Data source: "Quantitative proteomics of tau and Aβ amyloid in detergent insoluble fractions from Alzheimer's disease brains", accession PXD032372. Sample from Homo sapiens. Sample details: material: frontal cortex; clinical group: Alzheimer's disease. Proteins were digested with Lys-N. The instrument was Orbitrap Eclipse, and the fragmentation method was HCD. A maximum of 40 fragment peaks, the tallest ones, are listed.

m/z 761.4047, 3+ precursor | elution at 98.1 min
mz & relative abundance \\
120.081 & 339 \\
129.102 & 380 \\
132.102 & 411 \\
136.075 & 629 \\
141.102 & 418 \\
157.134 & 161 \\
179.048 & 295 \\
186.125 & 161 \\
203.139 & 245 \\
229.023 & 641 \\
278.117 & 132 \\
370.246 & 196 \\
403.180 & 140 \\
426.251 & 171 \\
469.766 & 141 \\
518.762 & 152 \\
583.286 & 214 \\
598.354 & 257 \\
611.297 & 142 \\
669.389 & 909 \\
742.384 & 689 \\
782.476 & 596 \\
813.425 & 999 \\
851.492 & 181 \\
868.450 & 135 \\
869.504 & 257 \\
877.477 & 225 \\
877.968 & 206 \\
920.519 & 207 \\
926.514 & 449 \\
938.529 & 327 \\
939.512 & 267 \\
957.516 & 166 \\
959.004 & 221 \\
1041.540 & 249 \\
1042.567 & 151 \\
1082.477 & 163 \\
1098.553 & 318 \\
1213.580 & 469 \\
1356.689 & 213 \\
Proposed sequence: [Carbamidomethyl]-KLAVEALSSLDGDLAGRYYAL
Confidence: 0.70
Other possibilities: K[Carbamidomethyl]LAVEALSSLDGDLAGRYYAL (confidence 0.10); something else (confidence 0.20)
Positional isomers that this scan does not fully resolve.
Observed mass: 2281.192 Da
Ions assigned, assuming the first:
* 132.102 = y1
* 136.075 = imm(Y)
* 141.102 = b2-H2O++
* 186.125 = b1
* 203.139 = y2
* 370.246 = b3
* 403.180 = internal-SSLD
* 426.251 = b8-H2O++
* 469.766 = b9-H2O++
* 598.354 = b5
* 669.389 = b6
* 742.384 = y6
* 782.476 = b7
* 813.425 = y7
* 851.492 = b8-H2O
* 869.504 = b8
* 877.477 = b17++
* 926.514 = y8
* 938.529 = b9-H2O
* 939.512 = b9-NH3
* 959.004 = b18++
* 1041.540 = y9
* 1098.553 = y10
* 1213.580 = y11
* 1356.689 = b13